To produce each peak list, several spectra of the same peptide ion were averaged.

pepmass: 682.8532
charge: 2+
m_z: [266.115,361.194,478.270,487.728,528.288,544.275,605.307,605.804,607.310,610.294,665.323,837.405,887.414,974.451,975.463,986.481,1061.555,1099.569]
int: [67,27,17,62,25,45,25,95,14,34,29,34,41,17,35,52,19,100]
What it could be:
1. HQIVETEHLMK (very high)
Bond coverage: 7 of 10
Marked peaks: 528.29 y4 | 887.41 y7 | 986.48 y8 | 1099.57 y9 | 266.12 b2 | 478.27 b4 | 607.31 b5 | 837.41 b7 | 974.45 b8 | 487.73 b8^2 | 544.28 b9^2 | 605.31 y10-H2O^2 | 605.80 y10-NH3^2 | 361.19 b3-H2O

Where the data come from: The sample comes from Zea mays. Fragmentation | CID.